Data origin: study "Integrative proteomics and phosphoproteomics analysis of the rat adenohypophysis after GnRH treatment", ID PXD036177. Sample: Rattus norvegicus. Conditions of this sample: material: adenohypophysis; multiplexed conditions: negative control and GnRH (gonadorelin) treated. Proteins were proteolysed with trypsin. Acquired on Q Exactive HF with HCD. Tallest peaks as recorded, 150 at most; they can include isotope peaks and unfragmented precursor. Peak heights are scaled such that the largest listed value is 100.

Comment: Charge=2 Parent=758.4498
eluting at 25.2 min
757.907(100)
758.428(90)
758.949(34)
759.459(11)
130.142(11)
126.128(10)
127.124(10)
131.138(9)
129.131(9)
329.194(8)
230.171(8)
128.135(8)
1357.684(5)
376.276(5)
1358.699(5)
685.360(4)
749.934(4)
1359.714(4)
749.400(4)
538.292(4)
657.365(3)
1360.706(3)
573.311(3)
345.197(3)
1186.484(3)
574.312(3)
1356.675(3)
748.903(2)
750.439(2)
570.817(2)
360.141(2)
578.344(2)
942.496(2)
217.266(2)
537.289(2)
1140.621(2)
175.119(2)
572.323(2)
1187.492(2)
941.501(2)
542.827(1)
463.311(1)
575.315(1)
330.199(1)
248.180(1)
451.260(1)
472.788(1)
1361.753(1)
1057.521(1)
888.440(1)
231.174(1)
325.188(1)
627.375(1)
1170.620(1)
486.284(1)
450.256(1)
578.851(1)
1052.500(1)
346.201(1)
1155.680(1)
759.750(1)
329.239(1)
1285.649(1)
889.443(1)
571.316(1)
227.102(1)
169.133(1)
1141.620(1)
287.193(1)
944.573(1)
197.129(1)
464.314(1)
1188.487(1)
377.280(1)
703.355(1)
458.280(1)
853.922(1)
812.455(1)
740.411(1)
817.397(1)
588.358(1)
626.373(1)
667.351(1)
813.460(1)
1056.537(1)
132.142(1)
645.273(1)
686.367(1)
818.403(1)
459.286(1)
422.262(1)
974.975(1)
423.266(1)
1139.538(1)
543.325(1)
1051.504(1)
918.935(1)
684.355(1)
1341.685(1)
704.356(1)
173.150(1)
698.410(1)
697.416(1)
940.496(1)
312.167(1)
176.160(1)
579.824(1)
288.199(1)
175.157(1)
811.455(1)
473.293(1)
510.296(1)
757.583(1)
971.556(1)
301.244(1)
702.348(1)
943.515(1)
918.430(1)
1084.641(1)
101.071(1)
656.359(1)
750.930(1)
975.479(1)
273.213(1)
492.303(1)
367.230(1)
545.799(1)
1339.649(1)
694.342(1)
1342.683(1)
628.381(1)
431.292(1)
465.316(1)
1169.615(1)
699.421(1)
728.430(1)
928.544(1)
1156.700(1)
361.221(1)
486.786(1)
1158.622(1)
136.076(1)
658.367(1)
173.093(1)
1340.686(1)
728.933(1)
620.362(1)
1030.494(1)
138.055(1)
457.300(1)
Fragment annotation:
126.128	reporter
127.124	reporter
128.135	reporter
129.131	reporter
130.142	reporter
131.138	reporter
132.142	reporter M+1
230.171	tag ion
231.174	tag ion M+1
376.276	y(1)
377.280	y(1) M+1
457.300	b(2)
472.788	y(6)^2
473.293	y(2)-18
570.817	b(8)^2
571.316	b(8)^2 M+1
572.323	b(3)
588.358	y(3)
749.934	precursor-17^2
750.439	precursor-17^2 M+1
928.544	b(6)
944.573	y(6)
1140.621	b(8)
1141.620	b(8) M+1
Best match: (+229.16)-NLDISRPDK(+229.16)
Certainty: moderate
Precursor neutral mass: 1514.885 Da
Probably mixed in: (+229.16)-DIDENAYSK(+229.16)/2 at m/z 756.90, with b(2) 458.280, y(2) 463.311, b(3) 573.311, y(3) 626.373, b(4) 702.348, y(5) 811.455, y(6) 940.496